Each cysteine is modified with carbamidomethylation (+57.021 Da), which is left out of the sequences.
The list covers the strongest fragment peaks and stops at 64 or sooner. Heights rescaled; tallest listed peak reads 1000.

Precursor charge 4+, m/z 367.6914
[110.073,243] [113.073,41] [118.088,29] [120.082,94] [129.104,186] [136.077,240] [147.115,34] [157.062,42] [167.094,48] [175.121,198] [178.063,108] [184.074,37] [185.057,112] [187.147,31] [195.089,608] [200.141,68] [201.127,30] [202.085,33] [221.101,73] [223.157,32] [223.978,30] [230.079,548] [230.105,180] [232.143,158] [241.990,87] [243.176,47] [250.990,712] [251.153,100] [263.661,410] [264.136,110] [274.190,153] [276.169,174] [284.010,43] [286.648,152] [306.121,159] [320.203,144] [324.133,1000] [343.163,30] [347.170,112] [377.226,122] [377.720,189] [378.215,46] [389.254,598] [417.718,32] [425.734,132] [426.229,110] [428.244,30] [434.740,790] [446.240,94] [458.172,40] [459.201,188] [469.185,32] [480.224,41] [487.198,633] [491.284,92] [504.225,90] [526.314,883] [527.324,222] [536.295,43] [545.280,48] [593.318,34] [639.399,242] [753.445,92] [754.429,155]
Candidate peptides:
- GHEYINN(+0.98)IHLTR (confidence 0.60)
- GHEYIN(+0.98)NIHLTR (confidence 0.40)
Protein's organism: Homo sapiens
Assigned peaks (best match):
324.133,b3+
526.314,y4+
434.740,y7++
487.198,b4+
195.089,b2+
389.254,y3+
230.079,internal NN(+0.98)
263.661,y4++
110.073,immonium H
639.399,y5+
136.077,immonium Y
175.121,y1+
377.720,y6++
459.201,a4+
276.169,y2+
306.121,b3-H2O+
754.429,y6+
320.203,y5++
425.734,y7-H2O++
426.229,y7-NH3++
251.153,internal IH
491.284,y8++
167.094,a2+
480.224,internal NN(+0.98)IH
202.085,internal NN(+0.98)-CO
469.185,b4-H2O+
223.157,internal IH-CO
343.163,internal INN(+0.98)

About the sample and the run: The analysed material came from Homo sapiens. The proteins had been digested by trypsin. The fragments were produced by HCD.